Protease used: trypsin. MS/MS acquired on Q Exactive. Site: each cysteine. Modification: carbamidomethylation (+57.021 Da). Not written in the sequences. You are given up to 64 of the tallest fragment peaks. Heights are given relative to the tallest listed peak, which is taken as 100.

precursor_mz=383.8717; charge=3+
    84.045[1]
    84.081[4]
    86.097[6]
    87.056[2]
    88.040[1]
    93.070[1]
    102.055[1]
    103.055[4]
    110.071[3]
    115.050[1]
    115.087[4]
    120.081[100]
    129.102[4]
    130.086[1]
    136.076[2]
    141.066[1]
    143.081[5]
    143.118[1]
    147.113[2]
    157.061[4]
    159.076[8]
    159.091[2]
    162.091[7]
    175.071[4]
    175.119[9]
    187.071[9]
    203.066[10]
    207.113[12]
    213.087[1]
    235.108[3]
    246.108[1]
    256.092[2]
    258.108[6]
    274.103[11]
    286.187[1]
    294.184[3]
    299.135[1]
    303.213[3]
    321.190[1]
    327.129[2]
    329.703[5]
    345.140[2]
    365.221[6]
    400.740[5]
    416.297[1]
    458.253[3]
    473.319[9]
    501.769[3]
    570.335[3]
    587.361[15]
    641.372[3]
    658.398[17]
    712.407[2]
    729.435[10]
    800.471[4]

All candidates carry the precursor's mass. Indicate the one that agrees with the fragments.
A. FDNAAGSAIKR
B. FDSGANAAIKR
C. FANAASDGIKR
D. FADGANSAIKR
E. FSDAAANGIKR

Best fit: E

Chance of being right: 99%
Fragment annotation: 175.119 -> y1; 303.213 -> y2; 416.297 -> y3; 473.319 -> y4; 587.361 -> y5; 294.184 -> y5^2; 658.398 -> y6; 329.703 -> y6^2; 729.435 -> y7; 365.221 -> y7^2; 800.471 -> y8; 400.740 -> y8^2; 458.253 -> y9^2; 501.769 -> y10^2; 235.108 -> b2; 286.187 -> y2-17; 570.335 -> y5-17; 641.372 -> y6-17; 321.190 -> y6-17^2; 712.407 -> y7-17; 207.113 -> a2; 115.087 -> internal-AA-28; 143.081 -> internal-AA; 159.076 -> internal-DA-28; 175.071 -> internal-SD-28; 187.071 -> internal-DA; 203.066 -> internal-SD; 256.092 -> internal-SDA-18; 258.108 -> internal-DAA; 274.103 -> internal-SDA; 345.140 -> internal-SDAA; 84.081 -> K-17 immonium; 86.097 -> L/I immonium; 87.056 -> N immonium; 88.040 -> D immonium; 120.081 -> F immonium